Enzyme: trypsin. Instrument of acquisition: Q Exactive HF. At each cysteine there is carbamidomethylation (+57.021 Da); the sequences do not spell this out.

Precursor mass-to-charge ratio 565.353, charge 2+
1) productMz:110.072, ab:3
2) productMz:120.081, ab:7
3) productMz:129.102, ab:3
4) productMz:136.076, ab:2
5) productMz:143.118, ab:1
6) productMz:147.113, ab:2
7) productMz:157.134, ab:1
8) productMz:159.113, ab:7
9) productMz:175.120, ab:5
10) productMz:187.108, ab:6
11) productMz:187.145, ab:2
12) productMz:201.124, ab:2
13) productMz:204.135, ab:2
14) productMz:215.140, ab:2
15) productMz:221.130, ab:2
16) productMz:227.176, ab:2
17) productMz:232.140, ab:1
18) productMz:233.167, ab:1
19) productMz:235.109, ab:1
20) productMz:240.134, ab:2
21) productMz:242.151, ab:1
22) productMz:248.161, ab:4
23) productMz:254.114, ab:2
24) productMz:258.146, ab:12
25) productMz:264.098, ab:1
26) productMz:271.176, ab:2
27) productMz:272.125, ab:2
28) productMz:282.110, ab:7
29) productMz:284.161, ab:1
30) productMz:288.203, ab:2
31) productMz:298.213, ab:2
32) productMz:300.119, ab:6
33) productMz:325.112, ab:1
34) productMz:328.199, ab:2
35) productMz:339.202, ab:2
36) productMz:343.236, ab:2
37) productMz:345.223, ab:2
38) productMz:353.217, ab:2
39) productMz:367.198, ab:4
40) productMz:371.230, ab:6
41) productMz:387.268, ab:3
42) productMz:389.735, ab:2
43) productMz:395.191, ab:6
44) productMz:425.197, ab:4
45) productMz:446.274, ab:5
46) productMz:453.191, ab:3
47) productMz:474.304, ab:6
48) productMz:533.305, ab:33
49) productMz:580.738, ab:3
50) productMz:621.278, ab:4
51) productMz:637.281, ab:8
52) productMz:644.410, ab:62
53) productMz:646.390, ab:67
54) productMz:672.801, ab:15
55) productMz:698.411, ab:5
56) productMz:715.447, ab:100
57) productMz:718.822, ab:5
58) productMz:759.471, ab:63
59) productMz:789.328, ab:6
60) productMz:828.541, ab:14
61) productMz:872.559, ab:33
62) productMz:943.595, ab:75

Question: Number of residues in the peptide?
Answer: A total of 11 residues.

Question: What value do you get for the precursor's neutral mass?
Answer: The calculation (m/z − 1.00728) × 2 returns 1128.691 Da.

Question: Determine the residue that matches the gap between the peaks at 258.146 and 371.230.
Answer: The difference is 113.084, which corresponds to leucine or isoleucine (L/I), residue mass 113.084.

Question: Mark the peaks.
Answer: y1 (175.12), y2 (232.14), y3 (345.22), y4 (446.27), y5 (533.31), y6 (646.39), y7 (759.47), y8 (872.56), y9 (943.60), b2 (187.11), b3 (258.15), b4 (371.23), y3-NH3 (328.20), b3-H2O (240.13), b4-H2O (353.22), a2 (159.11), a4 (343.24), internal TL-CO (187.15), internal LS (201.12), internal TL (215.14), internal LL (227.18), internal ALL (298.21)

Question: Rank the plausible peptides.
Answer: SVALLLSTLGR (firm, 99%)

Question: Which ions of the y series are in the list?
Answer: y1, y2, y3, y4, y5, y6, y7, y8 and y9.